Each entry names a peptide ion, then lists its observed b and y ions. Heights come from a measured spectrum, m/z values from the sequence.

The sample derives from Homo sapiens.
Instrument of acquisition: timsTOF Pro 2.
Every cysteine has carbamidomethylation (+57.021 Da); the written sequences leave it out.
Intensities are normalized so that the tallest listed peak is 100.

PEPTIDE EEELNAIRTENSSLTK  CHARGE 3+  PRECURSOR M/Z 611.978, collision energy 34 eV
[248.160,52] <y(2)>,
[388.135,82] <b(3)>,
[448.277,46] <y(4)>,
[518.275,90] <y(9)++>,
[574.817,31] <y(10)++>,
[610.336,100] <y(11)++>,
[649.352,16] <y(6)>,
[667.357,55] <y(12)++>,
[693.828,47] <b(12)++>,
[723.899,40] <y(13)++>,
[778.394,52] <y(7)>,
[788.420,43] <y(14)++>,
[799.383,7] <b(7)>,
[852.942,49] <y(15)++>,
[879.442,13] <y(8)>,
[955.484,33] <b(8)>,
[1333.707,34] <y(12)>

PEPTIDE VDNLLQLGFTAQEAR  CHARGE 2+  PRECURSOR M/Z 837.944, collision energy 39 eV
[215.103,15] <b(2)>,
[246.156,16] <y(2)>,
[329.146,59] <b(3)>,
[375.199,9] <y(3)>,
[442.230,38] <b(4)>,
[503.257,23] <y(4)>,
[555.314,38] <b(5)>,
[574.294,12] <y(5)>,
[675.342,20] <y(6)>,
[683.372,17] <b(6)>,
[796.456,53] <b(7)>,
[822.410,20] <y(7)>,
[853.478,11] <b(8)>,
[879.432,100] <y(8)>,
[992.516,45] <y(9)>,
[1000.546,10] <b(9)>,
[1120.575,86] <y(10)>,
[1172.631,18] <b(11)>,
[1233.659,14] <y(11)>,
[1346.743,15] <y(12)>,
[1460.786,4] <y(13)>

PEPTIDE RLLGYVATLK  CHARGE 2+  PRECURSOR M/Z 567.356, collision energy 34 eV
[361.245,47] <y(3)>,
[383.277,54] <b(3)>,
[432.282,41] <y(4)>,
[440.298,8] <b(4)>,
[531.350,22] <y(5)>,
[603.361,94] <b(5)>,
[702.430,53] <b(6)>,
[751.435,53] <y(7)>,
[773.467,100] <b(7)>,
[864.519,20] <y(8)>,
[874.515,81] <b(8)>,
[987.599,50] <b(9)>

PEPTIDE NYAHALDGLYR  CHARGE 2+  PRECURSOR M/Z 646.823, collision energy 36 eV
[278.114,42] <b(2)>,
[349.151,34] <b(3)>,
[486.210,47] <b(4)>,
[508.288,53] <y(4)>,
[557.247,28] <b(5)>,
[623.315,32] <y(5)>,
[670.331,44] <b(6)>,
[736.399,39] <y(6)>,
[785.358,28] <b(7)>,
[807.436,100] <y(7)>,
[944.495,51] <y(8)>,
[955.463,15] <b(9)>,
[1015.532,37] <y(9)>

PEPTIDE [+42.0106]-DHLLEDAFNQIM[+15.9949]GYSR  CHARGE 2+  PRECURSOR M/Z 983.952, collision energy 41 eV
[425.214,100] <y(3)>,
[482.236,26] <y(4)>,
[629.271,60] <y(5)>,
[742.355,57] <y(6)>,
[984.457,89] <y(8)>,
[1131.525,63] <y(9)>

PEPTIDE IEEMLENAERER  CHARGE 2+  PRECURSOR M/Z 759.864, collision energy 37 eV
[243.134,60] <b(2)>,
[460.263,88] <y(3)>,
[660.342,100] <y(5)>,
[774.385,73] <y(6)>,
[1276.595,70] <y(10)>

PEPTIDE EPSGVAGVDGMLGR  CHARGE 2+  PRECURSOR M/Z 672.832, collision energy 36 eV
[232.140,91] <y(2)>,
[371.156,100] <b(4)>,
[470.225,31] <b(5)>,
[476.265,88] <y(4)>,
[533.286,50] <y(5)>,
[541.262,8] <b(6)>,
[648.313,59] <y(6)>,
[747.382,24] <y(7)>,
[804.403,40] <y(8)>,
[875.440,64] <y(9)>,
[974.509,17] <y(10)>,
[1031.530,46] <y(11)>,
[1118.562,53] <y(12)>

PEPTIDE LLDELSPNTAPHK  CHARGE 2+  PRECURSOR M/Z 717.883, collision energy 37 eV
[342.202,100] <b(3)>,
[381.224,23] <y(3)>,
[452.262,62] <y(4)>,
[471.245,71] <b(4)>,
[553.309,69] <y(5)>,
[667.352,32] <y(6)>,
[671.361,47] <b(6)>,
[764.405,63] <y(7)>,
[851.437,34] <y(8)>,
[964.521,85] <y(9)>,
[1093.564,51] <y(10)>,
[1208.591,40] <y(11)>

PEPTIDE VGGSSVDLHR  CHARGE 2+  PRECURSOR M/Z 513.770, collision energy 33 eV
[425.262,85] <y(3)>,
[540.289,100] <y(4)>,
[639.357,91] <y(5)>,
[726.389,80] <y(6)>,
[813.421,53] <y(7)>,
[870.443,77] <y(8)>,
[927.464,79] <y(9)>

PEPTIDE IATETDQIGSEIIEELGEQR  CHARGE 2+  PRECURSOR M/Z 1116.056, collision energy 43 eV
[303.178,100] <y(2)>,
[489.242,45] <y(4)>,
[516.266,27] <b(5)>,
[602.326,82] <y(5)>,
[731.368,44] <y(6)>,
[759.352,71] <b(7)>,
[860.411,32] <y(7)>,
[872.436,71] <b(8)>,
[973.495,28] <y(8)>,
[1086.579,38] <y(9)>,
[1215.622,32] <y(10)>,
[1258.616,37] <b(12)>,
[1302.654,95] <y(11)>,
[1359.675,16] <y(12)>,
[1500.743,63] <b(14)>

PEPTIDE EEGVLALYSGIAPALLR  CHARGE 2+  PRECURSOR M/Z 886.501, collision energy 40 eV
[259.092,40] <b(2)>,
[316.114,65] <b(3)>,
[401.287,48] <y(3)>,
[415.182,100] <b(4)>,
[528.266,77] <b(5)>,
[569.377,69] <y(5)>,
[599.304,48] <b(6)>,
[640.414,46] <y(6)>,
[712.388,54] <b(7)>,
[753.498,36] <y(7)>,
[810.520,8] <y(8)>,
[875.451,44] <b(8)>,
[897.552,74] <y(9)>,
[962.483,37] <b(9)>,
[1019.504,41] <b(10)>,
[1060.615,74] <y(10)>,
[1132.589,17] <b(11)>,
[1173.699,18] <y(11)>,
[1203.626,19] <b(12)>,
[1244.736,27] <y(12)>,
[1357.820,8] <y(13)>

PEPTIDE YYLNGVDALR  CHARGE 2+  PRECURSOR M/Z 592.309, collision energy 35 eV
[327.134,75] <b(2)>,
[359.240,66] <y(3)>,
[474.267,48] <y(4)>,
[630.357,46] <y(6)>,
[710.351,40] <b(6)>,
[744.400,87] <y(7)>,
[857.484,100] <y(8)>,
[1020.547,49] <y(9)>